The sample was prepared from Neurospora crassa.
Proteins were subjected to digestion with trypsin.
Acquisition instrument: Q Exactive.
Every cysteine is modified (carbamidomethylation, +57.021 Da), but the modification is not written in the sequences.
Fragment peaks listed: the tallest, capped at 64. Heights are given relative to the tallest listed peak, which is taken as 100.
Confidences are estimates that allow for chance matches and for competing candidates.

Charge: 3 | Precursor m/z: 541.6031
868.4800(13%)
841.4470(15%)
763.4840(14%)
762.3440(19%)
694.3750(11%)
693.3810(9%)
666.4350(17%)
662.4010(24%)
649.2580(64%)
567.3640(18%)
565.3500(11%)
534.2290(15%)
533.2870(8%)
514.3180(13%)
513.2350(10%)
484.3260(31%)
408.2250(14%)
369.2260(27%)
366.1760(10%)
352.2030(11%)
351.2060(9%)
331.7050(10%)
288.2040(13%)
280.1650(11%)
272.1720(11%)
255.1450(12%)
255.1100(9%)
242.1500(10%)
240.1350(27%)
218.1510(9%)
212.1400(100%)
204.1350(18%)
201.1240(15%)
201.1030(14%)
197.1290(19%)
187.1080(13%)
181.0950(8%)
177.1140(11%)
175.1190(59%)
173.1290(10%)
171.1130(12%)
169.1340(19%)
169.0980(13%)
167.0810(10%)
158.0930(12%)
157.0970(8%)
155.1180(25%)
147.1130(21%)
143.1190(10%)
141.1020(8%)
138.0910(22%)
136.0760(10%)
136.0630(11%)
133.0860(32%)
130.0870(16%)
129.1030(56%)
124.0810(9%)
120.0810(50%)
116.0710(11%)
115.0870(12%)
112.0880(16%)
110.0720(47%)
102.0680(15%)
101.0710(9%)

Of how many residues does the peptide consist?
13 amino acid residues.

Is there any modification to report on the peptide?
Yes, list phosphorylation on T9.

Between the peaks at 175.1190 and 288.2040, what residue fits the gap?
Gap: 113.0850 | Match: leucine or isoleucine (L/I) | Residue mass: 113.0841

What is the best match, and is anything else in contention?
DRFDDLPVT[Phospho]PVLR
Estimated probability: 99%
Not ruled out: none

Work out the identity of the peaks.
b_5 at 649.26 | y_1 at 175.12 | imm. F at 120.08 | y_4 at 484.33 | b_6 at 762.34 | y_5-H3PO4 at 567.36 | y_6-H3PO4 at 666.44 | imm. R-NH3 at 112.09 | b_4 at 534.23 | b_3-H2O++ at 201.10 | y_7-H3PO4 at 763.48 | y_2 at 288.20 | y_1-NH3 at 158.09 | b_2-NH3 at 255.11